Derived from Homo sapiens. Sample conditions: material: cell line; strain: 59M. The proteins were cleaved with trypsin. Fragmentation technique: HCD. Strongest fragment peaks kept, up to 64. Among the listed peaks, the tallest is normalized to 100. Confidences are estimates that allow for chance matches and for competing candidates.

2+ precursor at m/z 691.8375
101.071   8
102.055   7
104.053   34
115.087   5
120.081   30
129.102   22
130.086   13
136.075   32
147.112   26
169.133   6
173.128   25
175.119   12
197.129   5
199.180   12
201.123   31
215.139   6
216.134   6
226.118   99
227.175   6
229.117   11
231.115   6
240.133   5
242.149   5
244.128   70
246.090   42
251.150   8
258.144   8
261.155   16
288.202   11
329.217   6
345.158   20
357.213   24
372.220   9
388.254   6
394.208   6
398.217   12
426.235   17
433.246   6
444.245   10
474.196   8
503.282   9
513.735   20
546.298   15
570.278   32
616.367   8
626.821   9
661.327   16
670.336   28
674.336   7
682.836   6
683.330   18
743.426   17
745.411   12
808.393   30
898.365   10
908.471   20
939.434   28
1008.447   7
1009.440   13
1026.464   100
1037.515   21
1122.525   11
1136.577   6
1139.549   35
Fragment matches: immonium E = 102.055 | immonium M = 104.053 | immonium F = 120.081 | y1-H2O = 129.102 | y1-NH3 = 130.086 | y1 = 147.112 | int(IS-CO) = 173.128 | int(II-CO) = 199.180 | int(IS) = 201.123 | a2 = 216.134 | b2-H2O = 226.118 | int(II) = 227.175 | b2 = 244.128 | y2 = 261.155 | a3 = 329.217 | b3 = 357.213 | b4-H2O = 426.235 | b4 = 444.245 | y8^2 = 513.735 | y4 = 546.298 | y9^2 = 570.278 | y10^2 = 626.821 | y5 = 661.327 | precursor-H2O^2 = 682.836 | precursor-NH3^2 = 683.330 | y6 = 808.393 | y7 = 939.434 | y8-H2O = 1008.447 | y8-NH3 = 1009.440 | y8 = 1026.464 | b9 = 1122.525 | y9 = 1139.549
Assignment: (+43.01)-SIISMFDRENK, 0.99
Modifications: carbamylation on the N-terminus
Theoretical neutral mass: 1381.6660 Da
Backbone bonds with an ion: 9 of 10
Observed mass: 1381.660 Da